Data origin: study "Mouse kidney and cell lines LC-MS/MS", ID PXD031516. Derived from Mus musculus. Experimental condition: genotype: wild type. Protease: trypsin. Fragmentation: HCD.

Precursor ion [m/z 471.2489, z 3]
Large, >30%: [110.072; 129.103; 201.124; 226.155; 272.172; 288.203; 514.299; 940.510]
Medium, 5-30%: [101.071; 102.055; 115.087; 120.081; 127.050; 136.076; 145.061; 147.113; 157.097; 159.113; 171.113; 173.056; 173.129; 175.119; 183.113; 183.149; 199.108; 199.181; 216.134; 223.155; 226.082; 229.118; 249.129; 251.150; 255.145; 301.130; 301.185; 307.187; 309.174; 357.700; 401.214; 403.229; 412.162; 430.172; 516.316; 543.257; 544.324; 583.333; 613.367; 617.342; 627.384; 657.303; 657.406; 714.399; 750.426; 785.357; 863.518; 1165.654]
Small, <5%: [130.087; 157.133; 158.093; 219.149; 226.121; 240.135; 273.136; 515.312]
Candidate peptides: {"HYELNQLLEPR": "99%"}
PTMs: none
Chemical formula: C63H98N18O19
Theoretical neutral mass: 1410.7256 Da
Precursor error: -0.5 ppm
Explained intensity: 32%
Bond coverage: 9 of 10
Protein's organism: Mus musculus
Observed mass: 1410.725 Da
Residues the ladder does not order: H1-Y2
Fragment annotation: 101.071: Q immonium | 102.055: E immonium | 110.072: H immonium | 136.076: Y immonium | 158.093: y(1)-NH3 | 175.119: y(1) | 255.145: y(2)-NH3 | 272.172: y(2) | 273.136: a(2) | 301.130: b(2) | 401.214: y(3) | 412.162: b(3)-H2O | 430.172: b(3) | 514.299: y(4) | 543.257: b(4) | 627.384: y(5) | 657.303: b(5) | 785.357: b(6)